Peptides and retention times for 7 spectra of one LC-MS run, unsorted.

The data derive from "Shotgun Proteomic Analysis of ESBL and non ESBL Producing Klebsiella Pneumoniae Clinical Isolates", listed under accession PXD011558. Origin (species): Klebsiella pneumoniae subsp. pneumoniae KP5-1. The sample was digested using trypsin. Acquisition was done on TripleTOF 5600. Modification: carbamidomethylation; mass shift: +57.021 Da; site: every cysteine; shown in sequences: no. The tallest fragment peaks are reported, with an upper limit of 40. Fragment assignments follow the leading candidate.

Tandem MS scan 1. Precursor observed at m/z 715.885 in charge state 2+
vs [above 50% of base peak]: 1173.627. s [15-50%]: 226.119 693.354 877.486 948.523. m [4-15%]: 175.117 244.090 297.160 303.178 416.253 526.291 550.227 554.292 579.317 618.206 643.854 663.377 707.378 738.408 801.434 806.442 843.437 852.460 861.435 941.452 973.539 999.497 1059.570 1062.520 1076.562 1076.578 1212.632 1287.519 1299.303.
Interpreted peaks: y1 +R at 175.117; y2 +Q at 303.178; y3 +I at 416.253; y4 +Y at 579.317; y5 +N at 693.354; y6 +L at 806.442; y7 +A at 877.486; y8 +A at 948.523; y9 +Q at 1076.578; y10 +P at 1173.627; y11++ +L at 643.854; b6 at 554.292; b8 +AL at 738.408; b9 +N at 852.460; y9-NH3 at 1059.570; a6 at 526.291; p-NH3++ at 707.378; int PQ at 226.119
Match: SGLPQAALNYIQR
Assignment confidence: 99%
Recorded at 31.3 min

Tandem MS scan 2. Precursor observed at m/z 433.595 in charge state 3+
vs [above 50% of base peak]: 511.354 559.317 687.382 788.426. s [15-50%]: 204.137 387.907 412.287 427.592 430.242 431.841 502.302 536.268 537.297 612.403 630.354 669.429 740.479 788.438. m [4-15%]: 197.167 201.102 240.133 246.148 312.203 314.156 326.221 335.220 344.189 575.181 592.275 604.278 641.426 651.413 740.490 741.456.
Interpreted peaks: y2 +GK at 204.137; y5 +QGI at 502.302; y6 +G at 559.317; y7 +A at 630.354; y8 +G at 687.382; y8++ at 344.189; y9 +T at 788.426; b4 at 412.287; b5 +V at 511.354; b6 +T at 612.403; b7 +G at 669.429; b7++ at 335.220; b8 +A at 740.479; b7-H2O at 651.413; b7-H2O++ at 326.221; a7 at 641.426; p-H2O+++ at 427.592
Match: KVALVTGAGQGIGK
Assignment confidence: 99%
Recorded at 19.3 min

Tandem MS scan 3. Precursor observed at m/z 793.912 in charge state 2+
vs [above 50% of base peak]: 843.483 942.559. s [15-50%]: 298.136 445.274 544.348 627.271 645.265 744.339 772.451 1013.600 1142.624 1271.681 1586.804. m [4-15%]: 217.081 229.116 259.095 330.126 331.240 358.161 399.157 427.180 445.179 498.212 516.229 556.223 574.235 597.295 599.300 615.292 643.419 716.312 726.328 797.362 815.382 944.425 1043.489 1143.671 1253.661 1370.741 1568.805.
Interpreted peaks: y3 +ALK at 331.240; y4 +N at 445.274; y5 +V at 544.348; y6 +V at 643.419; y7 +E at 772.451; y8 +A at 843.483; y9 +V at 942.559; y10 +A at 1013.600; y11 +E at 1142.624; y12 +E at 1271.681; y13 +V at 1370.741; b2 +ES at 217.081; b4 +VE at 445.179; b5 +E at 574.235; b6 +A at 645.265; b7 +V at 744.339; b8 +A at 815.382; b9 +E at 944.425; b10 +V at 1043.489; y12-H2O at 1253.661; b3-H2O at 298.136; b4-H2O at 427.180; b5-H2O at 556.223; b6-H2O at 627.271; b7-H2O at 726.328; b8-H2O at 797.362; p at 1586.804; int VE at 229.116; int EE at 259.095; int EEA at 330.126; int VEE at 358.161
Match: ESVEEAVAEVVNALK
Assignment confidence: 99%
Recorded at 45.0 min

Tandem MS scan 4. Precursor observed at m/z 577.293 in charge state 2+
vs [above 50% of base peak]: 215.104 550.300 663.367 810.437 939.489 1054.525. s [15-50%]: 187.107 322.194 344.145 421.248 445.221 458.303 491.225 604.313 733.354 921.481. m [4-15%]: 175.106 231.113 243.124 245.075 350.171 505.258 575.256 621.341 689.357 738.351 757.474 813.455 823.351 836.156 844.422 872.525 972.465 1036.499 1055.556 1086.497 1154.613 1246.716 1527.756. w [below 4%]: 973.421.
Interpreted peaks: y2 +FR at 322.194; y3 +V at 421.248; y4 +E at 550.300; y5 +L at 663.367; y6 +F at 810.437; y7 +E at 939.489; y8 +D at 1054.525; b2 +VD at 215.104; b3 +E at 344.145; b4 +F at 491.225; b5 +L at 604.313; b6 +E at 733.354; y7-H2O at 921.481; y8-H2O at 1036.499; a2 at 187.107; int DE at 245.075
Match: VDEFLEVFR
Assignment confidence: 99%
Recorded at 36.7 min

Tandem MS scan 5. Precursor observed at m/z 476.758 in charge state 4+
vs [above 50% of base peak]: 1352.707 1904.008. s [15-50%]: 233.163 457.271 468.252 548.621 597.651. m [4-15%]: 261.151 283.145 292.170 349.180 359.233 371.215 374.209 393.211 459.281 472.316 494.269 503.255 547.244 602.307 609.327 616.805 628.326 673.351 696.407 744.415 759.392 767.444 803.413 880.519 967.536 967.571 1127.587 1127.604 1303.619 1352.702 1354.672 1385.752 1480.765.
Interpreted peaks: y3 +ALR at 359.233; y4 +I at 472.316; y6 +SH at 696.407; y7 +A at 767.444; y8 +L at 880.519; y9 +S at 967.571; y10 +C at 1127.604; y12++ +GA at 628.326; y13 +P at 1352.707; y14 +K at 1480.765; y14+++ at 494.269; y15+++ +Y at 548.621; y16+++ +F at 597.651; b2 +LF at 261.151; b7-H2O at 759.392; a2 at 233.163; p at 1904.008
Match: LFYKPGACSLASHIALR
Assignment confidence: 99%
Recorded at 28.5 min

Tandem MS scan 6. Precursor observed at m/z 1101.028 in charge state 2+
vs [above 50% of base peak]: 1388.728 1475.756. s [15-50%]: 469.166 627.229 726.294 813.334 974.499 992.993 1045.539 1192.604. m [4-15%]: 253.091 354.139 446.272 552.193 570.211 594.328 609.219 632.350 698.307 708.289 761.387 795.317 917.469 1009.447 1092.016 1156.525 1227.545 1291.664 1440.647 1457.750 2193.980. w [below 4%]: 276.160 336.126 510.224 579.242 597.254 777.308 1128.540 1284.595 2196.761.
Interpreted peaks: y2 +TR at 276.160; y4 +AV at 446.272; y5 +W at 632.350; y6 +E at 761.387; y8 +GV at 917.469; y9 +G at 974.499; y10 +A at 1045.539; y11 +F at 1192.604; y12 +V at 1291.664; y13 +P at 1388.728; y14 +S at 1475.756; y19++ at 992.993; b3 +SEH at 354.139; b4 +D at 469.166; b5 +T at 570.211; b6 +G at 627.229; b7 +V at 726.294; b8 +S at 813.334; b10 +PV at 1009.447; b11 +F at 1156.525; b12 +A at 1227.545; b13 +G at 1284.595; b15 +GV at 1440.647; y14-H2O at 1457.750; b3-H2O at 336.126; b5-H2O at 552.193; b6-H2O at 609.219; b7-H2O at 708.289; b8-H2O at 795.317; a7 at 698.307; a11 at 1128.540; p-H2O++ at 1092.016; int HD at 253.091
Match: SEHDTGVSPVFAGGVEWAVTR
Assignment confidence: 99%
Recorded at 34.0 min

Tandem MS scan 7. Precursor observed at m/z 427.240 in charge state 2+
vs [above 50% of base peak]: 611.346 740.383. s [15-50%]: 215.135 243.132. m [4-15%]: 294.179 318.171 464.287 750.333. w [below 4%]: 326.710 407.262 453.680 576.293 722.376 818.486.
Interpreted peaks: y2 +FK at 294.179; y3 +L at 407.262; y4 +G at 464.287; y5 +F at 611.346; y6 +E at 740.383; b2 +LE at 243.132; y6-H2O at 722.376; a2 at 215.135
Match: LEFGLFK
Assignment confidence: 99%
Recorded at 34.6 min